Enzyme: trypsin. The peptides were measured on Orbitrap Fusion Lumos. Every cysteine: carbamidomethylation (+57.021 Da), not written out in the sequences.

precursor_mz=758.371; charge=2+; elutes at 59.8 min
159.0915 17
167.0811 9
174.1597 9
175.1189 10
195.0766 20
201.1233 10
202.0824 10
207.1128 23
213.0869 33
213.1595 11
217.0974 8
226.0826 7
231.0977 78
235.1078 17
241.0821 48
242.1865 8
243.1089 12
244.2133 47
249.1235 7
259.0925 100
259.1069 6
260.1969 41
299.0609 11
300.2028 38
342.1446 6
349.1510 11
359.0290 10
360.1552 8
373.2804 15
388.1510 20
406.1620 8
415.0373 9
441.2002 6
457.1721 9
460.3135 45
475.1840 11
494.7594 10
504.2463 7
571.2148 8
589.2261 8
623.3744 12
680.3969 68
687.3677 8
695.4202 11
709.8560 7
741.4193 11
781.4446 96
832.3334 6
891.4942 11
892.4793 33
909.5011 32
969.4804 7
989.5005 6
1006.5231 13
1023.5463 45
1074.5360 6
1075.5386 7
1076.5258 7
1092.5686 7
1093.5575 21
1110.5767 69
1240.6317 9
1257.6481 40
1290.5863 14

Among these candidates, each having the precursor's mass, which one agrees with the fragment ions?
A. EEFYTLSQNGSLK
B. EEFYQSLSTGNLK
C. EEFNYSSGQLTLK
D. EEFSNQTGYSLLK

D fits best. b and y ions matched: 5 for A, 5 for B, 5 for C and 12 for D.

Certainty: 0.99
Peak identities: 201.1233 SL internal, 202.0824 SN internal, 207.1128 FS-CO internal, 217.0974 FS-H2O internal, 231.0977 a2, 235.1078 FS internal, 241.0821 b2-H2O, 242.1865 y2-H2O, 243.1089 NQ internal, 259.0925 b2, 260.1969 y2, 349.1510 FSN internal, 373.2804 y3, 388.1510 b3-H2O, 406.1620 b3, 460.3135 y4, 475.1840 b4-H2O, 589.2261 b5-H2O, 623.3744 y5, 680.3969 y6, 781.4446 y7, 891.4942 y8-H2O, 892.4793 y8-NH3, 909.5011 y8, 1006.5231 y9-NH3, 1023.5463 y9, 1092.5686 y10-H2O, 1093.5575 y10-NH3, 1110.5767 y10, 1257.6481 y11